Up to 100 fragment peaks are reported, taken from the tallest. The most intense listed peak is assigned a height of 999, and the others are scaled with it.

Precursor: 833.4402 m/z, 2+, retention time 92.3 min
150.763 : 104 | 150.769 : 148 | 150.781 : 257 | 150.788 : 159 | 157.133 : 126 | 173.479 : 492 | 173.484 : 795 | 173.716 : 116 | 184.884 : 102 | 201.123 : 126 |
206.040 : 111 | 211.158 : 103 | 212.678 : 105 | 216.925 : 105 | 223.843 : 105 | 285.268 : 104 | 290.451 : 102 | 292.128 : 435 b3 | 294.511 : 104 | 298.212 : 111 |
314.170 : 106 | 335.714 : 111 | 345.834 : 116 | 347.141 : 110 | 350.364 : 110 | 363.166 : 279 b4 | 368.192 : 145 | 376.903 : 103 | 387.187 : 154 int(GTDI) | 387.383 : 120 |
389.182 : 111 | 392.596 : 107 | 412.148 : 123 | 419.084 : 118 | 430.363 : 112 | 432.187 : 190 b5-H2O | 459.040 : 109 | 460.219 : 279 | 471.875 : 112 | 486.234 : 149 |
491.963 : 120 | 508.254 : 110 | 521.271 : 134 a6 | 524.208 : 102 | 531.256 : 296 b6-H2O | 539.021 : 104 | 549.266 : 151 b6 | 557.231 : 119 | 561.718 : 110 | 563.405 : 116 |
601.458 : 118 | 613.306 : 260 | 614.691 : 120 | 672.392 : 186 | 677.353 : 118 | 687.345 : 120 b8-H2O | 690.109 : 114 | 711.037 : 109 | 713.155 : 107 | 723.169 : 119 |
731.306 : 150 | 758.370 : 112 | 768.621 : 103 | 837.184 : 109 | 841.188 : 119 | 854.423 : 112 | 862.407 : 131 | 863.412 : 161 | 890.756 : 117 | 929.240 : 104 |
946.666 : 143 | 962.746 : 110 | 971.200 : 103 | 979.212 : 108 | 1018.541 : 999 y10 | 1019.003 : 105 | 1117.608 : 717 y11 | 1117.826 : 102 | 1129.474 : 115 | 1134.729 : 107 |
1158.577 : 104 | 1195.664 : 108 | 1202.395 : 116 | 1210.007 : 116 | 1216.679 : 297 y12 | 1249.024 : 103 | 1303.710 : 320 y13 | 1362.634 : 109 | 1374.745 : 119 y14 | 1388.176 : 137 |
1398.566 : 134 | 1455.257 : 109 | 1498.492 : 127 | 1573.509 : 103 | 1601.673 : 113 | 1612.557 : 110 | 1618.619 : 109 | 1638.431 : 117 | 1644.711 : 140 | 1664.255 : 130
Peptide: YGAASVVGTDIDSLAVK, probability 0.90
Mods: none; Chemical formula: C73H120N18O26; Calculated monoisotopic mass: 1664.8621 Da; Intensity explained: 27%; Backbone bonds with an ion: 5 of 16; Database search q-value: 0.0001; Source protein: ETFB lysine methyltransferase (CHLRE_09g396735v5, A0A2K3DEP0); Residues: 222-238; Organism: Chlamydomonas reinhardtii

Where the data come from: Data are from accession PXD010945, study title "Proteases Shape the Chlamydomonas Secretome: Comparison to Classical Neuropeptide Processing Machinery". The sample material stems from Chlamydomonas reinhardtii. Conditions of this sample: material: soluble secretome of mating gametes; extract: SDS-PAGE gel slice, tryptic digest. The digest was prepared with trypsin. Tandem mass spectra were obtained on Orbitrap Fusion by means of HCD fragmentation.